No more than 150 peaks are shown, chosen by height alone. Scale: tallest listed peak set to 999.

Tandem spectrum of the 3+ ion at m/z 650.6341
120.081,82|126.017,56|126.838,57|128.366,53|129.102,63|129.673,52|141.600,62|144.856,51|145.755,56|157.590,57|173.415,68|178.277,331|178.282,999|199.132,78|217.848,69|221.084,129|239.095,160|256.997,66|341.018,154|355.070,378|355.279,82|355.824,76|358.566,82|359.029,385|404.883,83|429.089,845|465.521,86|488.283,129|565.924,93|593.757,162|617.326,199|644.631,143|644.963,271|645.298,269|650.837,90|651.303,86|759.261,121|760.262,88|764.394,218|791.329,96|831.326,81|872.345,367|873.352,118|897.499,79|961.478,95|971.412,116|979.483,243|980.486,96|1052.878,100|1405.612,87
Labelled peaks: 488.28 is y4, 617.33 is y5, 764.39 is y6, 979.48 is y8, 759.26 is b6, 872.35 is b7, 971.41 is b8, 593.76 is b10 2+, 129.10 is y1-H2O, 961.48 is y8-H2O, 644.63 is p-H2O 3+, 644.96 is p-NH3 3+, 120.08 is immonium F, 645.30 is p-NH3 3+ 13C, 760.26 is b6 13C, 873.35 is b7 13C, 980.49 is y8 13C
Potential peptides:
1. THEM[Oxidation]EDLVNTFENQVK 0.90
PTMs: oxidation on M4
Theoretical neutral mass: 1948.8837 Da
Precursor error: -1.6 ppm
Backbone bonds with an ion: 6 of 15
Taxon: Bacillus subtilis
Measured neutral mass: 1948.880 Da
Residues the ladder does not order: T1-D6, N9-T10, N13-K16

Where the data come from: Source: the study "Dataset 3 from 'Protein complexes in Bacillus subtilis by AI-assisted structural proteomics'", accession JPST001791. Species: Bacillus subtilis subsp. subtilis str. 168. Experimental condition: strain: 168; material: cells, soluble proteome; treatment: in-cell crosslinking with DSSO; extract: crosslinked peptides enriched by cation exchange and size exclusion chromatography. The protease used was trypsin. Measurements were performed with Orbitrap Fusion Lumos as the instrument.